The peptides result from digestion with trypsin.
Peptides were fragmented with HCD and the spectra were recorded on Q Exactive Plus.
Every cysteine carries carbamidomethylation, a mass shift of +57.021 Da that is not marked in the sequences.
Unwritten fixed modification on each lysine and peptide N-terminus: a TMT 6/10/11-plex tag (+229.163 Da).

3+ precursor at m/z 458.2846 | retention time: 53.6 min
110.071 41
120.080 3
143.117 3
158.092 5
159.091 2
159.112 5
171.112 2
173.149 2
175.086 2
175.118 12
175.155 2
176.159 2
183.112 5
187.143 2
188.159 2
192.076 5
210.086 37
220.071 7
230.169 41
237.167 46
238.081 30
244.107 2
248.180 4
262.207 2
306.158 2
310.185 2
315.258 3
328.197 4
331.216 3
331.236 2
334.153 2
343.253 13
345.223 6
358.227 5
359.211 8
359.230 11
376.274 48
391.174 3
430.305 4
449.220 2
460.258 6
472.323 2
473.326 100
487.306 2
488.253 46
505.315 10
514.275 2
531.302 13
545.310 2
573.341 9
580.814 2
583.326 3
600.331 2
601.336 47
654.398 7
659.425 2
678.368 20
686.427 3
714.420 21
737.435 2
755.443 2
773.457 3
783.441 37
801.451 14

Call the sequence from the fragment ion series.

The precursor sits at m/z 458.2846 with charge 3+, so the neutral mass is 1371.832 Da.

Reading the y ions from the C-terminus, with water plus a proton (19.018) as the start:
y1 376.274: +357.256 = K(+229.16)
y2 473.326: +97.052 = P
y? 659.425: +186.099 = a gap (could be W, or S + V, in either order)
Gap from the last y ion to MH+: 713.41 = a gap, left open

The b ladder begins at 1.007 (a proton) and is read from the N-terminus:
b1 359.211: +358.204 = E with the terminal +229.16
b2 488.253: +129.042 = E
b3 601.336: +113.083 = L/I
b4 714.420: +113.084 = L/I
b5 801.451: +87.031 = S
The whole peptide (MH+ - H2O) lies 553.38 above the last b ion, matching a gap, left open

The complement of y 473.326 lies 99.07 from b 801.451: V

The peptide EELLSVPK is the match, with a theoretical mass of 1371.838 Da. The steps do not tell L from I, so the letters chosen there are not shown by the ladders.

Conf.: 0.99
Ions assigned:
ion	m/z
intact tag	230.169
y2^2	237.167
a1	331.216
b1	359.211
y1	376.274
a2	460.258
y2	473.326
b2	488.253
a3	573.341
b3-H2O	583.326
b3	601.336
y4	659.425
a4	686.427
b4	714.420
a5	773.457
b5-H2O	783.441
b5	801.451